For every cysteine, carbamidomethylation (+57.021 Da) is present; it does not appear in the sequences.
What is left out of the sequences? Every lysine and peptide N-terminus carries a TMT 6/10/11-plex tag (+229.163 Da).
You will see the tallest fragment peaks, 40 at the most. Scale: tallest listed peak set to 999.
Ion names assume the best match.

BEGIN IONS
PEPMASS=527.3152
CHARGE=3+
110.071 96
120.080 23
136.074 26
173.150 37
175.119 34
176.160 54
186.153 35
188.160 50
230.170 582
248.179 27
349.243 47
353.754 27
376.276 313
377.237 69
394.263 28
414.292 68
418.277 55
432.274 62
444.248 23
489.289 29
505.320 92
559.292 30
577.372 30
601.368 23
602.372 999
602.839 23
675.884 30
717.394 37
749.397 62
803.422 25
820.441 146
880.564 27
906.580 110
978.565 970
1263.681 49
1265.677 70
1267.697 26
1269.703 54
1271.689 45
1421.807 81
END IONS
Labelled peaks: 376.276 [y(1) +K], 505.320 [y(2) +E], 602.372 [y(3) +P], 717.394 [y(4) +D], 377.237 [b(1) +F], 432.274 [b(3) 2+ +KE], 978.565 [b(4) +D], 602.839 [b(6) 2+ +PE], 349.243 [a(1)], 120.080 [F immonium], 230.170 [tag ion]
Match: FKEDPEK (0.99)
Modified residues: only the fixed ones; Elemental formula: C64[13C]12H121N12[15N]3O20; Theoretical neutral mass: 1578.9226 Da; Mass error: +0.7 ppm; Intensity explained: 70%; Backbone bonds with an ion: 5 of 6; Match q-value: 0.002

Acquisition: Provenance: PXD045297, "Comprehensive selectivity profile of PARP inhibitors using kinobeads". The sample analysed here came from Homo sapiens. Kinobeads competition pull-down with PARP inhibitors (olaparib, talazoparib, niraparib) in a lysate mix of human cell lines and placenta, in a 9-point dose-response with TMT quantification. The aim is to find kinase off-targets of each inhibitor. Sample details: material: lysate mix of HEK293, K-562, HepG2 cells and placenta; method: kinobeads pull-down, TMT labelled. The proteins had been digested by trypsin.